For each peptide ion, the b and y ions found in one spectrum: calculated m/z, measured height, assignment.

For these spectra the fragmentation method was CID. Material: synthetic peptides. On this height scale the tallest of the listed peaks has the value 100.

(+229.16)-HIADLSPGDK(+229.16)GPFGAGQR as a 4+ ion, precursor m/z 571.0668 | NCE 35
(240.660,1) (b2++)
(276.179,3) (b3++)
(333.692,10) (b4++)
(366.693,1) (y7++)
(367.229,4) (b1)
(390.234,12) (b5++)
(433.750,24) (b6++)
(472.591,82) (y12+++)
(480.313,3) (b2)
(482.277,2) (b7++)
(488.258,3) (y5)
(498.289,2) (b10+++)
(501.602,14) (y13+++)
(517.296,2) (b11+++)
(539.297,5) (y14+++)
(549.647,3) (b12+++)
(551.350,3) (b3)
(573.833,1) (y9++)
(617.677,1) (b14+++)
(631.346,3) (y10++)
(639.013,1) (y17+++)
(659.857,8) (y11++)
(666.377,6) (b4)
(708.383,100) (y12++)
(732.379,2) (y7)
(746.930,2) (b10++)
(751.899,16) (y13++)
(775.441,2) (b11++)
(779.461,4) (b5)
(789.400,2) (y8)
(808.441,2) (y14++)
(865.955,4) (y15++)
(866.493,18) (b6)

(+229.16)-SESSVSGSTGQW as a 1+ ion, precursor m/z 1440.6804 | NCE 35
(446.245,8) (b2)
(533.277,9) (b3)
(620.309,27) (b4)
(719.377,37) (b5)
(722.310,2) (y7)
(806.409,28) (b6)
(863.431,18) (b7)
(950.463,29) (b8)
(995.443,1) (y10)
(1051.510,20) (b9)
(1108.532,20) (b10)
(1124.485,1) (y11)
(1236.591,100) (b11)

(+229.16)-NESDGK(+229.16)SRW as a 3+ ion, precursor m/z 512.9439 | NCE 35
(344.213,4) (b1)
(431.758,100) (y5++)
(473.256,11) (b2)
(489.272,1) (y6++)
(532.788,15) (y7++)
(545.301,10) (b6++)
(560.288,1) (b3)
(588.817,7) (b7++)
(597.309,5) (y8++)
(675.315,56) (b4)

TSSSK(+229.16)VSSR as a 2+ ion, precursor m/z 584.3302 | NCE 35
(175.119,25) (y1)
(189.087,5) (b2)
(224.629,2) (y4++)
(262.151,10) (y2)
(349.183,24) (y3)
(360.708,11) (b5++)
(363.151,2) (b4)
(403.258,25) (y5++)
(410.242,5) (b6++)
(446.774,36) (y6++)
(448.251,31) (y4)
(453.758,7) (b7++)
(490.290,100) (y7++)
(497.274,9) (b8++)
(533.806,87) (y8++)
(720.409,52) (b5)
(805.509,9) (y5)
(819.477,75) (b6)
(892.541,8) (y6)
(906.509,35) (b7)
(979.573,14) (y7)
(993.541,72) (b8)

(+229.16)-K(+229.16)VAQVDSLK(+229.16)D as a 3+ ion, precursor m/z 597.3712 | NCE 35
(294.218,8) (b1++)
(343.752,10) (b2++)
(379.270,23) (b3++)
(443.300,32) (b4++)
(453.261,1) (y6++)
(491.303,11) (y2)
(492.834,17) (b5++)
(550.347,100) (b6++)
(552.809,65) (y8++)
(587.428,5) (b1)
(604.387,3) (y3)
(650.405,9) (b8++)
(686.497,3) (b2)
(691.419,41) (y4)
(757.534,3) (b3)
(806.446,22) (y5)
(829.034,1) (b9++)
(885.592,3) (b4)
(905.514,10) (y6)
(984.661,1) (b5)
(1033.573,3) (y7)
(1099.688,3) (b6)
(1104.610,3) (y8)
(1203.678,2) (y9)

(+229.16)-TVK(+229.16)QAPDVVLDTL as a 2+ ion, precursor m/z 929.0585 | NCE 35
(542.350,1) (b6++)
(599.863,46) (b7++)
(649.398,22) (b8++)
(698.932,51) (b9++)
(755.474,24) (b10++)
(763.953,3) (y12++)
(787.544,4) (b3)
(812.987,100) (b11++)
(863.511,19) (b12++)
(871.477,10) (y8)
(915.603,4) (b4)
(986.640,13) (b5)
(1198.720,4) (b7)
(1297.788,4) (b8)
(1396.856,4) (b9)
(1427.831,2) (y11)
(1509.940,1) (b10)

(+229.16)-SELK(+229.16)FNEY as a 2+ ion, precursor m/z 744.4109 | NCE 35
(317.202,8) (b1)
(446.245,27) (b2)
(458.797,29) (b4++)
(532.331,24) (b5++)
(559.329,9) (b3)
(572.235,1) (y4)
(589.353,51) (b6++)
(653.874,100) (b7++)
(916.587,8) (b4)
(929.493,16) (y5)
(1042.577,26) (y6)
(1063.655,4) (b5)
(1171.620,10) (y7)
(1177.698,2) (b6)